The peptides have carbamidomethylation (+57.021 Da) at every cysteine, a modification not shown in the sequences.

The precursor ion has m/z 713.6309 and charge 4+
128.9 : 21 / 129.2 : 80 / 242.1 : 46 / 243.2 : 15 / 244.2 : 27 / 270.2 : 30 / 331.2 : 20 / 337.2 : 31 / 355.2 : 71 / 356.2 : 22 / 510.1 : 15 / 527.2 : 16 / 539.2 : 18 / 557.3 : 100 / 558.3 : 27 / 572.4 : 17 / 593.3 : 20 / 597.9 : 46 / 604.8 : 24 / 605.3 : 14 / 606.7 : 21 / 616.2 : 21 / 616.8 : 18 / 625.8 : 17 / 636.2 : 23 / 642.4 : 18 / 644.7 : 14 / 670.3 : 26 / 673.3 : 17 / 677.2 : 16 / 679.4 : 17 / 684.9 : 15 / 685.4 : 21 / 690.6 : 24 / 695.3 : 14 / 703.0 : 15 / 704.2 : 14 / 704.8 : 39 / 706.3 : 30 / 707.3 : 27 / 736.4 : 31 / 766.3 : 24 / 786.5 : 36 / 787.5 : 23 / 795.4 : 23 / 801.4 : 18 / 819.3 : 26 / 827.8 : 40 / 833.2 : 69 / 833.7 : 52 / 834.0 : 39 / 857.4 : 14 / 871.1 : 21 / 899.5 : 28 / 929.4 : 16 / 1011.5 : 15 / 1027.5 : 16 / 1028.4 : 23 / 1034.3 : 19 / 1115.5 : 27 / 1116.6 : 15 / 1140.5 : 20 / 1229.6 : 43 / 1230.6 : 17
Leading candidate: LKLPEEDKNSQVLQNSEITKPESPK, 99%
Modifications: none
Molecular formula: C123H207N33O44
Bond coverage: 12 of 24
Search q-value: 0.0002
Measured neutral mass: 2850.494 Da
Matched peaks:
242.1 b(2)
244.2 y(2)
331.2 y(3)
337.2 b(3)-H2O
355.2 b(3)
356.2 b(3) isotope
557.3 y(5)
558.3 y(5) isotope
679.4 y(12)(2+)
685.4 y(6)
736.4 y(13)(2+)
786.5 y(7)
787.5 y(7) isotope
833.2 y(22)(3+)
871.1 y(23)(3+)
899.5 y(8)
1011.5 y(9)-NH3
1115.5 y(10)
1116.6 y(10) isotope
1229.6 y(11)
1230.6 y(11) isotope

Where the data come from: Material from Trichodesmium erythraeum IMS101 was analysed. Sample details: strain: IMS101. The digestion used trypsin. MS used: Orbitrap Fusion. Fragment tolerance: 0.5 m/z.